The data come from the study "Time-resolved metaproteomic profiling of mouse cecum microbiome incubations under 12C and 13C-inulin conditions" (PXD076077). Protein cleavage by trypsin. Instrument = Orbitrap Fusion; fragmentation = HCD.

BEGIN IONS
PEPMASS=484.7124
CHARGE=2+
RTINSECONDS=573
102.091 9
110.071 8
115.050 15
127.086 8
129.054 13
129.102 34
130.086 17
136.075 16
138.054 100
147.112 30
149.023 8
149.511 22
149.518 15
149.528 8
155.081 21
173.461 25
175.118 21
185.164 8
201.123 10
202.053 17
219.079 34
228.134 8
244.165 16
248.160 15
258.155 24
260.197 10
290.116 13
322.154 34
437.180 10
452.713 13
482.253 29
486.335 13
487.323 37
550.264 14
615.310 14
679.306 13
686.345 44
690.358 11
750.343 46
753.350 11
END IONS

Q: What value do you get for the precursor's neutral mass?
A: Mass (neutral) 967.410 Da, computed as (m/z − 1.00728) × 2.

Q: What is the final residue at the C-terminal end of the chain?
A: That is arginine (R).

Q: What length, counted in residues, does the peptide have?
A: Length: 8 residues.

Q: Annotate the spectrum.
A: 175.118 is y1 +R; 322.154 is y2 +M(+15.99); 437.180 is y3 +D; 550.264 is y4 +I; 679.306 is y5 +E; 750.343 is y6 +A; 219.079 is b2 +AM(+15.99); 290.116 is b3 +A; 258.155 is y2-CH4SO; 615.310 is y5-CH4SO; 686.345 is y6-CH4SO; 155.081 is b2-CH4SO; 452.713 is p-CH4SO 2+

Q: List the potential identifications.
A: AM(+15.99)AEIDM(+15.99)R
Estimated confidence: 0.99

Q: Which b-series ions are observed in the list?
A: b2 and b3.

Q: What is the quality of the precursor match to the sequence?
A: Computed m/z 484.7124, giving -0.1 ppm error.